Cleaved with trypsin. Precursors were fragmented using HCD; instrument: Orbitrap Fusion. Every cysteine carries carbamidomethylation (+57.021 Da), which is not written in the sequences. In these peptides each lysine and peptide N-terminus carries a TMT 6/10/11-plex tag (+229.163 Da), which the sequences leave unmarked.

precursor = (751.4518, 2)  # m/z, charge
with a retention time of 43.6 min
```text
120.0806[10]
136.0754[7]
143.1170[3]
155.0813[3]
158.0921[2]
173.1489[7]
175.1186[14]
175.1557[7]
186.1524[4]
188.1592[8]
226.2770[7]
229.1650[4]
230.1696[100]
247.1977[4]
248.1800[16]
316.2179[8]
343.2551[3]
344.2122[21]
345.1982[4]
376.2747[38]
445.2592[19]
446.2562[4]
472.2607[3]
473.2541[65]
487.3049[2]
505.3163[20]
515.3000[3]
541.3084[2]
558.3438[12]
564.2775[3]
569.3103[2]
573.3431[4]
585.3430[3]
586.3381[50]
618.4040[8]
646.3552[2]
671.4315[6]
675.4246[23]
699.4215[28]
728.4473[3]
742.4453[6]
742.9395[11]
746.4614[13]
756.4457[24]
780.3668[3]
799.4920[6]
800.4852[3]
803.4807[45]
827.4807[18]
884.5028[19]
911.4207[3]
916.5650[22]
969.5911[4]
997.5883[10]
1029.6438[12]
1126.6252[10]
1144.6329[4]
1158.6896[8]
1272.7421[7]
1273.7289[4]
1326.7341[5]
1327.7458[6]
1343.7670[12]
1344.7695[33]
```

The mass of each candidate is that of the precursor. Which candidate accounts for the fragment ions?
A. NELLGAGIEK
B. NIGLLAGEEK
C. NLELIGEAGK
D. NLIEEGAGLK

NELLGAGIEK, listed as A. Matched b and y ions: 18 for A, 6 for B, 8 for C and 6 for D.

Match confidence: firm
Annotation: 230.17 cleaved tag | 316.22 a1 | 344.21 b1 | 376.27 y1 | 445.26 a2 | 473.25 b2 | 487.30 y2-H2O | 505.32 y2 | 558.34 a3 | 569.31 b3-NH3 | 586.34 b3 | 618.40 y3 | 671.43 a4 | 675.42 y4 | 699.42 b4 | 728.45 y5-H2O | 742.45 precursor-H2O^2 | 742.94 precursor-NH3^2 | 746.46 y5 | 756.45 b5 | 803.48 y6 | 827.48 b6 | 884.50 b7 | 916.57 y7 | 969.59 a8 | 997.59 b8 | 1029.64 y8 | 1126.63 b9 | 1158.69 y9